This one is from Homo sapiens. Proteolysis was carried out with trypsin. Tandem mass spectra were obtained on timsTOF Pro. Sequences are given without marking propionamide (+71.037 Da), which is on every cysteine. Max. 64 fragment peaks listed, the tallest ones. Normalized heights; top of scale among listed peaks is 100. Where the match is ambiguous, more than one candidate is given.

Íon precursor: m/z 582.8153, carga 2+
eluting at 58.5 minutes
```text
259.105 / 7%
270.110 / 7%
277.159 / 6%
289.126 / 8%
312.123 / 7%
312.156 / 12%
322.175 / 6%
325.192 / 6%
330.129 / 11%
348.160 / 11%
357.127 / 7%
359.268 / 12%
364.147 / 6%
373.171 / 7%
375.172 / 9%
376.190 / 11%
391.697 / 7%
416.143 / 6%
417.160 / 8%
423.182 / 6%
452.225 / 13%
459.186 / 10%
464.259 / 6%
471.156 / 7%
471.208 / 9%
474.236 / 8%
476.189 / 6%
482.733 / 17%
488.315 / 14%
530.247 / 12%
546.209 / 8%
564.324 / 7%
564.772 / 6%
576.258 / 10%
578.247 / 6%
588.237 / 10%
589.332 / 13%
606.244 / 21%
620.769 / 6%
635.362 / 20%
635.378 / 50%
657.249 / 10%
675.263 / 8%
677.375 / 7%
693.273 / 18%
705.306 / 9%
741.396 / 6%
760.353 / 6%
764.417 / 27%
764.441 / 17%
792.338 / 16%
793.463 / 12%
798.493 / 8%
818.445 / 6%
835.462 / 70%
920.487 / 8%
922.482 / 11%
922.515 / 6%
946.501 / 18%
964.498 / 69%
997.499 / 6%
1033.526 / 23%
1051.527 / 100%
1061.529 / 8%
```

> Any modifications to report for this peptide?
None.

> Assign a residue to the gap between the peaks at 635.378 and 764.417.
They sit 129.039 apart, and that matches glutamate (E) (residue mass 129.043).

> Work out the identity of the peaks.
359.268  y3+ +VLK
488.315  y4+ +E
635.378  y5+ +F
764.417  y6+ +E
835.462  y7+ +A
964.498  y8+ +E
1051.527  y9+ +S
530.247  b5+
818.445  y7-NH3+
946.501  y8-H2O+
474.236  y8-NH3++
1033.526  y9-H2O+
312.156  b3-H2O+
330.129  EAE internal
376.190  FEV internal
417.160  SEAE internal

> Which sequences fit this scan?
LSEAEFEVLK
Reliability: confident, 99%
Other contenders: n/a